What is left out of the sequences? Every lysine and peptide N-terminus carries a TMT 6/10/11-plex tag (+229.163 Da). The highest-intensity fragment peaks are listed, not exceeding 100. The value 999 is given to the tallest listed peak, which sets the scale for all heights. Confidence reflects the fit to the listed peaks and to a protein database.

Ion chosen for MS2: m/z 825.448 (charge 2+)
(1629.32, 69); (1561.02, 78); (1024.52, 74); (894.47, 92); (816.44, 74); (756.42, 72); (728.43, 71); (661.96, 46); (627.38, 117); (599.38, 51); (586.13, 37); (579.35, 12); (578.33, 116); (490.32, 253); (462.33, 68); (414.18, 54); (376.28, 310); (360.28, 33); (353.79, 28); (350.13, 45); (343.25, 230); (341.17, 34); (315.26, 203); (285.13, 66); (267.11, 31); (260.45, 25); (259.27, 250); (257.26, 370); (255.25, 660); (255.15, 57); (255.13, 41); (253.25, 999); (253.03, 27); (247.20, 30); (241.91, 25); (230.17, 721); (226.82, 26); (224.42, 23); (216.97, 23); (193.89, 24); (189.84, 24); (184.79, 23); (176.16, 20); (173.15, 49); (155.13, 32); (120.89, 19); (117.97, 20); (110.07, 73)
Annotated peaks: 110.07 [immonium H]; 230.17 [whole tag]; 315.26 [a1]; 343.25 [b1]; 376.28 [y1]; 414.18 [internal FHE]; 462.33 [a2]; 490.32 [b2]; 578.33 [y3]; 599.38 [a3]; 627.38 [b3]; 728.43 [a4]; 756.42 [b4]; 816.44 [prec-H2O(2+)]; 894.47 [y6]
Ranking: {"IFHESTQSDK": 0.99}
Modifications: only the fixed ones | Formula: C67[13C]8H118N16[15N]2O23 | Share of listed intensity explained: 43% | Cleavages seen: 6 of 9 | Precursor neutral mass: 1648.881 Da | Residues whose order the peaks leave open: S5-Q7, S8-D9

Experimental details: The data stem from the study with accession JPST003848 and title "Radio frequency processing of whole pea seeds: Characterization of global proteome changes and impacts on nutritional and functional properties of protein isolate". Taxon: Lathyrus oleraceus subsp. oleraceus. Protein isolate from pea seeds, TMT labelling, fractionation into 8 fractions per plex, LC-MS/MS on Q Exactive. The sample: material: seed protein isolate. Protein digestion was performed with trypsin. Acquired on Q Exactive.